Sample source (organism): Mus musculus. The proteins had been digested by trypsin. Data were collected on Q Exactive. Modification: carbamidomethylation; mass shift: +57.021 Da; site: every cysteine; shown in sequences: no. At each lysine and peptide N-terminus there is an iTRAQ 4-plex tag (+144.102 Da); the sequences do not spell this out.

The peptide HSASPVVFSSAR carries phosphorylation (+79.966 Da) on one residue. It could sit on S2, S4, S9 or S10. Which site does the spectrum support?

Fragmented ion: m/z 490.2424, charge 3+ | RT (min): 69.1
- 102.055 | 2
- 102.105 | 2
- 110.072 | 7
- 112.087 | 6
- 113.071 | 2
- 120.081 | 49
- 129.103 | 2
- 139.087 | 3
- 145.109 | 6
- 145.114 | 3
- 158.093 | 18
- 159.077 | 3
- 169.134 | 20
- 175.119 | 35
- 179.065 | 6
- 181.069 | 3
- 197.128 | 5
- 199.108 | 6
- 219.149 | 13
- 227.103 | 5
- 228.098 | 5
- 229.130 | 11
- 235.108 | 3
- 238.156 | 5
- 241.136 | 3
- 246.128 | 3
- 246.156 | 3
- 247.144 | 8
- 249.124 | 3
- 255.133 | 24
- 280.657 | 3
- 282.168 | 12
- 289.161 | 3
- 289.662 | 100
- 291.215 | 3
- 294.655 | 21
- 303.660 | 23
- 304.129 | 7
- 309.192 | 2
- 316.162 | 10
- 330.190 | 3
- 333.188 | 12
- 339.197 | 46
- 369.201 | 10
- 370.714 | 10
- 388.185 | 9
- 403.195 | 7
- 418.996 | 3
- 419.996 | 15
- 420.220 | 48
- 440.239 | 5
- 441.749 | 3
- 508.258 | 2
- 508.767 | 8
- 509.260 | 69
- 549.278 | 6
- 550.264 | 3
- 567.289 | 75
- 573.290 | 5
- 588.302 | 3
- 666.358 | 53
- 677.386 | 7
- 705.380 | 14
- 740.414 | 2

b2 at 369.201 and b3 at 440.239 can be explained by S4 but not by S2. There is a fit between y4 at 420.220, y5 at 567.289 and y6 at 666.358 and S4, and none between y4 at 420.220, y5 at 567.289 and y6 at 666.358 and S9. y4 at 420.220, y5 at 567.289 and y6 at 666.358 will fit S4 but will not fit S10. It is on S4, making the peptide HSAS(+79.97)PVVFSSAR.

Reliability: firm, 99%
Ion assignments: {"567.289": "y5", "509.260": "b4-H3PO4", "666.358": "y6", "120.081": "imm. F", "420.220": "y4", "175.119": "y1", "255.133": "b4-H3PO4(2+)", "303.660": "b5-H3PO4(2+)", "169.134": "internal-PV-CO", "158.093": "y1-NH3", "705.380": "b6-H3PO4", "219.149": "internal-VF-CO", "282.168": "b1", "333.188": "y3", "229.130": "y2-NH3", "369.201": "b2", "316.162": "y3-NH3", "247.144": "internal-VF", "403.195": "y4-NH3", "110.072": "imm. H", "145.109": "whole tag", "549.278": "y5-H2O", "112.087": "imm. R-NH3", "440.239": "b3", "197.128": "internal-PV", "550.264": "y5-NH3", "159.077": "internal-SA", "246.156": "y2", "235.108": "internal-FS"}